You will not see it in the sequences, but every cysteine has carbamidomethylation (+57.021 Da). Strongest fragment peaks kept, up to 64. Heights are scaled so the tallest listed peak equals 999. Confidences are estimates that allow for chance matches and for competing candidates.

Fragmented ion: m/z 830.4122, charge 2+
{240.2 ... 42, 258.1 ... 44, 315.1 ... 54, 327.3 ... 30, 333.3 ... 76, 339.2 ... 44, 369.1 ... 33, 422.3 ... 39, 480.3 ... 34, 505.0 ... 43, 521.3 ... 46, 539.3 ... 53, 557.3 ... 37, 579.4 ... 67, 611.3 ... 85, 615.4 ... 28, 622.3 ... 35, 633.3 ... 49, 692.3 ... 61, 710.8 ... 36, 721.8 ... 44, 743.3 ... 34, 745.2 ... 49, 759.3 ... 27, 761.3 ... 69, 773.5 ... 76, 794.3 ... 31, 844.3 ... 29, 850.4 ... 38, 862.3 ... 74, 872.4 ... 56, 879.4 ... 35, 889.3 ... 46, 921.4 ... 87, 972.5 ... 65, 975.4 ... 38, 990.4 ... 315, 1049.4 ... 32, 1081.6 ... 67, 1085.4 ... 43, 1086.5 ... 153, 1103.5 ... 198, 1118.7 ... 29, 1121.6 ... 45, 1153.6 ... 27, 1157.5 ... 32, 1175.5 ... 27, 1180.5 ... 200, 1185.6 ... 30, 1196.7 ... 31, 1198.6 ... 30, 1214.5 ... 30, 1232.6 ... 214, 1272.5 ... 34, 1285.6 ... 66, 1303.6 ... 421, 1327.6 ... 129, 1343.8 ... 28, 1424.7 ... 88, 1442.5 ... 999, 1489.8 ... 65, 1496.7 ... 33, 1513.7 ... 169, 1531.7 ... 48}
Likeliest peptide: GLSVAELTQQMFDAK, carrying a sodium ion in place of a proton (+21.982 Da) at an undetermined site
Est. probability: 90%
Peaks accounted for: 240.2 b3-H2O, 258.1 b3, 315.1 y3-H2O, 333.3 y3, 339.2 b4-H2O, 480.3 y4, 579.4 b6, 611.3 y5, 692.3 b7, 850.4 y7-NH3, 921.4 b9, 1049.4 b10, 1081.6 y9, 1180.5 b11, 1214.5 y10-H2O, 1232.6 y10, 1285.6 y11-H2O, 1303.6 y11, 1327.6 b12, 1424.7 b13-H2O, 1442.5 b13, 1489.8 y13, 1496.7 b14-NH3, 1513.7 b14

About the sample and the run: Sample origin: Leishmania donovani. Digestion enzyme: trypsin. Instrument of acquisition: LTQ Orbitrap Velos. Fragments were measured at unit resolution, so match them within 0.5 m/z.